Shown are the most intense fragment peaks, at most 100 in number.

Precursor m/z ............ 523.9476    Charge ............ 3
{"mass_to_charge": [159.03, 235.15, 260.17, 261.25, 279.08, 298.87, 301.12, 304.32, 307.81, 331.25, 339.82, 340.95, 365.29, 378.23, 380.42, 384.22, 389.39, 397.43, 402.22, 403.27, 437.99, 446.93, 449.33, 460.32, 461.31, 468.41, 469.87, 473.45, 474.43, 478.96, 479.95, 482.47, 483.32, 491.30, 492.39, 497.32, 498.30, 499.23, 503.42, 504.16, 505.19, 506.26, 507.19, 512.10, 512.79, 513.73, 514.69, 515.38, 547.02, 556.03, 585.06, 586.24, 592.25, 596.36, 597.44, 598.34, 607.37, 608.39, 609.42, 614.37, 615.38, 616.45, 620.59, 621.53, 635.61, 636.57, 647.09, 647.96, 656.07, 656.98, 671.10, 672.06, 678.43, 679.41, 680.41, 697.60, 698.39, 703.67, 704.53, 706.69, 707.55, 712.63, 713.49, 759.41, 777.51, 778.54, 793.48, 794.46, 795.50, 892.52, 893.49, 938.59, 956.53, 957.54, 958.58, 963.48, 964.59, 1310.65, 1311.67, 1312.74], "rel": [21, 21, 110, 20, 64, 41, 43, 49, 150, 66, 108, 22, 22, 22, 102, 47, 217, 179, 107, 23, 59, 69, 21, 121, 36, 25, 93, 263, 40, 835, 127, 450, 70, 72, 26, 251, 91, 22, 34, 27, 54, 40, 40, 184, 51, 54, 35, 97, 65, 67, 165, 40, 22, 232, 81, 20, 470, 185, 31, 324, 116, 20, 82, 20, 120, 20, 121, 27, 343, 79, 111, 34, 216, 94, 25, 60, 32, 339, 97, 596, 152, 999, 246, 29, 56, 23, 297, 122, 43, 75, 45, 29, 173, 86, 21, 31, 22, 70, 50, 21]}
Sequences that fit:
#1 GTAATIVYDAFEAIK 0.99
PTMs: none | Calculated monoisotopic mass: 1568.8086 Da | Matched intensity: 79% | Backbone bonds with an ion: 13 of 14 | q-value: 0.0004 | Protein match: Small ribosomal subunit protein uS7 (rpsG, Q8E3E6) | Residues whose order the peaks leave open: G1-T2
Peak annotations: 159.03 b2 | 260.17 y2 | 301.12 b4 | 307.81 b7 2+ | 331.25 y3 | 339.82 y6 2+ | 380.42 b8-H2O 2+ | 384.22 b5-H2O | 389.39 b8 2+ | 397.43 y7 2+ | 402.22 b5 | 403.27 b5 M+1 | 446.93 b9 2+ | 460.32 y4 | 461.31 y4 M+1 | 469.87 y8-H2O 2+ | 473.45 b10-H2O 2+ | 478.96 y8 2+ | 482.47 b10 2+ | 497.32 b6-H2O | 498.30 b6-H2O M+1 | 515.38 b6 | 585.06 y10 2+ | 596.36 b7-H2O | 597.44 b7-H2O M+1 | 607.37 y5 | 608.39 y5 M+1 | 614.37 b7 | 615.38 b7 M+1 | 620.59 b12 2+ | 635.61 y11 2+ | 647.09 b13-H2O 2+ | 656.07 b13 2+ | 671.10 y12 2+ | 678.43 y6 | 679.41 y6 M+1 | 703.67 b14-H2O 2+ | 706.69 y13 2+ | 712.63 b14 2+ | 759.41 b8-H2O | 777.51 b8 | 778.54 b8 M+1 | 793.48 y7 | 794.46 y7 M+1 | 892.52 b9 | 893.49 b9 M+1 | 956.53 y8 | 957.54 y8 M+1 | 963.48 b10 | 964.59 b10 M+1 | 1310.65 b13 | 1311.67 b13 M+1

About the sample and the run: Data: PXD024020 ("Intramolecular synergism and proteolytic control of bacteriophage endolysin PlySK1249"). Species listed for the study: Streptococcus agalactiae FSL S3-026 and Streptococcus dysgalactiae subsp. equisimilis SK1249. The peptides come from proteins digested with trypsin. Low-resolution MS/MS; allow 0.5 m/z on fragment masses.